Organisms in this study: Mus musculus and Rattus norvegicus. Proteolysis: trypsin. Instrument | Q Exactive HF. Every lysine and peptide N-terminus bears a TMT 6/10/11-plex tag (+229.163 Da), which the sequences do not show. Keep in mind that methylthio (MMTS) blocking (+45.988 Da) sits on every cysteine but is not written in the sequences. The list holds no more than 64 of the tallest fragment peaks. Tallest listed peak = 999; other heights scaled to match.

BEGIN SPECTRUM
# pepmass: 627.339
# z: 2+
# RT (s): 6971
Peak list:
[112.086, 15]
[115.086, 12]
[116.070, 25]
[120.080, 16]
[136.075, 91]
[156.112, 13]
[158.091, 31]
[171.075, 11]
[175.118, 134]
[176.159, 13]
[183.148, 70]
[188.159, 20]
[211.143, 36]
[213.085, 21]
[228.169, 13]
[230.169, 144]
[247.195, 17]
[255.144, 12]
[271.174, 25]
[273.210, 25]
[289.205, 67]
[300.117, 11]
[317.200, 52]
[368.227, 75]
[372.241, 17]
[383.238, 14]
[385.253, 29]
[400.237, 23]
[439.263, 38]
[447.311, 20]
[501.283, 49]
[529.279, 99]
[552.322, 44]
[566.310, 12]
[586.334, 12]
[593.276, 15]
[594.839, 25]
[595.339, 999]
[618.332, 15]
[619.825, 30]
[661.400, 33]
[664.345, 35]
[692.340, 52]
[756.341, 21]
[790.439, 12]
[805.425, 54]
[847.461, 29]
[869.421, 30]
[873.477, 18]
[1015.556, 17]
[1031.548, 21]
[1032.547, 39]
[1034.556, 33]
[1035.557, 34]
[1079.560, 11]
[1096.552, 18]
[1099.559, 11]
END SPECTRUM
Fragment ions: 175.118: y1, 385.253: y3, 661.400: y5, 790.439: y6, 317.200: b1, 593.276: b3, 756.341: b4, 869.421: b5, 1079.560: b7, 158.091: y1-NH3, 271.174: y2-NH3, 368.227: y3-NH3, 873.477: y7-CH4SO, 400.237: b2-CH4SO, 529.279: b3-CH4SO, 692.340: b4-CH4SO, 805.425: b5-CH4SO, 1015.556: b7-CH4SO, 289.205: a1, 595.339: parent-CH4SO^2+, 618.332: parent-H2O^2+, 112.086: R-NH3 immonium, 136.075: Y immonium, 230.169: cleaved tag
Match: SM(+15.99)EYLPLR - 0.99
Mods: oxidation on M2 | Monoisotopic mass: 1252.6688 Da | Explained intensity: 72% | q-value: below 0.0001